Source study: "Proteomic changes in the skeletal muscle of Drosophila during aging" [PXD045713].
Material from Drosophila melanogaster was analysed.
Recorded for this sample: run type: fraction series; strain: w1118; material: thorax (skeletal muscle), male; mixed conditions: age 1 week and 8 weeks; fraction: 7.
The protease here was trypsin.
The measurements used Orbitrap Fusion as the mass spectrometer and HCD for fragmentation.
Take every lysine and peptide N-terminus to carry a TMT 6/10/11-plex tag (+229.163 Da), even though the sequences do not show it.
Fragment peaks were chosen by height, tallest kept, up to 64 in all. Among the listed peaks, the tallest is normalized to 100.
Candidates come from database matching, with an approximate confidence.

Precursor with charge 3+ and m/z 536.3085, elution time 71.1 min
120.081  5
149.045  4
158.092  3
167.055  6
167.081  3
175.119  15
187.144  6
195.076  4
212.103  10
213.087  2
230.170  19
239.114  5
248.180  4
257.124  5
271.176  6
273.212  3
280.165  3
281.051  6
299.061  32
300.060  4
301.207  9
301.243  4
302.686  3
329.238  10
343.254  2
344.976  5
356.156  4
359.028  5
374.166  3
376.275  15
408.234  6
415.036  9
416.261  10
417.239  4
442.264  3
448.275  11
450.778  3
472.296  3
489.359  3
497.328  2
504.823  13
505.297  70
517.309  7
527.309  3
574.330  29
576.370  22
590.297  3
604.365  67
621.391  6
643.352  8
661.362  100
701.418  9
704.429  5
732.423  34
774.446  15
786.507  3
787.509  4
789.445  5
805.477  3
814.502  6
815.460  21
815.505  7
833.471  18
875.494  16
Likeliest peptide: AFGVQTISGTGALR
P(correct): 0.99
Molecular formula: C68[13C]4H120N19[15N]O21; Error: -0.3 ppm; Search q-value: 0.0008
Marked peaks: 120.08 immonium F | 158.09 y1-17 | 175.12 y1 | 230.17 tag ion | 271.18 y2-17 | 273.21 a1 | 301.21 b1 | 416.26 y4 | 442.26 internal VQTI | 448.28 b2 | 505.30 b3 | 517.31 y5 | 574.33 y6 | 576.37 a4 | 604.37 b4 | 643.35 y7-18 | 661.36 y7 | 704.43 a5 | 732.42 b5 | 774.45 y8 | 805.48 a6 | 815.46 b6-18 | 833.47 b6 | 875.49 y9